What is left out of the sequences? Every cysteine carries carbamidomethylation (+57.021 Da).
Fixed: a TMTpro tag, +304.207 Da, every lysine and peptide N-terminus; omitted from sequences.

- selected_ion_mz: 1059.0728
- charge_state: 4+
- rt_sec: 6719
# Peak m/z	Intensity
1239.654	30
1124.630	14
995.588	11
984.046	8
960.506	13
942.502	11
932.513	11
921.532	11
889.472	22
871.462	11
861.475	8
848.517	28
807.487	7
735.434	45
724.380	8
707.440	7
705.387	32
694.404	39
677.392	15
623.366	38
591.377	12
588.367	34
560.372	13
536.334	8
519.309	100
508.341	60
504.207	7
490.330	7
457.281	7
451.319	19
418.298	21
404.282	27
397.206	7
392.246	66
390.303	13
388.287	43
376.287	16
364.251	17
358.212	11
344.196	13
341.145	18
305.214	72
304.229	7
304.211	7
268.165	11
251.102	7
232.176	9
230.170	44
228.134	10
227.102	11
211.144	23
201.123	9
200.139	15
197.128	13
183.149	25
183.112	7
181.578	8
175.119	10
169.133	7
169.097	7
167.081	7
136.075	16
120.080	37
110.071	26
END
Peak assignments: 110.07 is H immonium | 120.08 is F immonium | 136.08 is Y immonium | 169.13 is internal PV-CO | 183.11 is internal TV-H2O | 183.15 is internal PL-CO | 197.13 is internal PV | 200.14 is internal NI-CO | 201.12 is internal TV | 211.14 is internal PL | 227.10 is internal PE | 228.13 is internal NI | 305.21 is intact tag | 341.15 is internal PEN | 344.20 is internal PVF | 358.21 is internal PLF | 364.25 is a1 | 392.25 is b1 | 451.32 is y1 | 457.28 is internal PVFL | 490.33 is y2-H2O | 504.21 is internal PENY | 508.34 is y2 | 560.37 is a3 | 588.37 is b3 | 591.38 is internal TGK | 623.37 is y3 | 694.40 is y4 | 707.44 is a4 | 735.43 is b4 | 807.49 is y5 | 848.52 is b5 | 921.53 is y6 | 984.05 is b12++ | 995.59 is b6 | 1124.63 is b7 | 1239.65 is b8
Likeliest peptide: SPVFLFEDHTGKPTPENYPLFSTVNIADGK, probability 90%
Modifications: only the fixed ones; Calculated monoisotopic mass: 4232.2615 Da; Precursor mass error: +0.1 ppm; Share of listed intensity explained: 62%; Cleavages seen: 14 of 29; Measured neutral mass: 4232.262 Da

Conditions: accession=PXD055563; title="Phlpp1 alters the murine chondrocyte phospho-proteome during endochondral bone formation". The material is from Mus musculus. Conditions of this sample: material: chondrocytes; extract: total protein (unenriched); fraction: 01. The digestion used trypsin. Run on Orbitrap Fusion Lumos.